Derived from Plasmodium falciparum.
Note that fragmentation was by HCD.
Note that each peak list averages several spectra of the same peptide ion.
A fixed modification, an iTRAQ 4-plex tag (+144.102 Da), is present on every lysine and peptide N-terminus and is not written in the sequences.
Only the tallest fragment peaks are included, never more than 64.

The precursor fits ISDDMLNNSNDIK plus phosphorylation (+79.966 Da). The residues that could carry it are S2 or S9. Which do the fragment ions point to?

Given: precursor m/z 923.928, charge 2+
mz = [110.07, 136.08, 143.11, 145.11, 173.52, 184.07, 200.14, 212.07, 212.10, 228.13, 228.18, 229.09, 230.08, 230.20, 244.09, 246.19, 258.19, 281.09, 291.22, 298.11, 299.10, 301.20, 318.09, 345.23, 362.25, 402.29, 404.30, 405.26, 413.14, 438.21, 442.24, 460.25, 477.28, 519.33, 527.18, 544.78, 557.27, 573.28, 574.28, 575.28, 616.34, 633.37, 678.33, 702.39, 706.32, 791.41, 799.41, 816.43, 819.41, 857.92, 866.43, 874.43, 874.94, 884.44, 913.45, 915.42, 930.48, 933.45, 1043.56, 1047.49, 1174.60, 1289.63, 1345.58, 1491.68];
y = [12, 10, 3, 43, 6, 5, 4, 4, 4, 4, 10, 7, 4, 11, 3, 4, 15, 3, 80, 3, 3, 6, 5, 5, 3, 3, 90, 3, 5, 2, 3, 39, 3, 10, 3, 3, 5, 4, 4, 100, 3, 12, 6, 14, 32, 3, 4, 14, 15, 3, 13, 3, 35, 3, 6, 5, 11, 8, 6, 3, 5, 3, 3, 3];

b3 at 460.25, b4 at 575.28 and b5 at 706.32: consistent with S9, not with S2. Modification site S9, peptide ISDDMLNNS(+79.97)NDIK.

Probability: 99%
Identified fragments: 291.22 [y1], 404.30 [y2], 519.33 [y3], 633.37 [y4], 258.19 [b1], 345.23 [b2], 460.25 [b3], 575.28 [b4], 706.32 [b5], 819.41 [b6], 933.45 [b7], 1047.49 [b8], 616.34 [y4-NH3], 702.39 [y5-H3PO4], 816.43 [y6-H3PO4], 930.48 [y7-H3PO4], 1043.56 [y8-H3PO4], 1174.60 [y9-H3PO4], 1289.63 [y10-H3PO4], 1491.68 [y12-H3PO4], 442.24 [b3-H2O], 557.27 [b4-H2O], 1345.58 [b11-H3PO4], 230.20 [a1], 678.33 [a5], 791.41 [a6], 874.94 [precursor-H3PO4++], 915.42 [precursor-NH3++], 200.14 [internal LN-CO], 228.13 [internal LN], 229.09 [internal NN], 230.08 [internal ND], 318.09 [internal SDD], 145.11 [cleaved tag]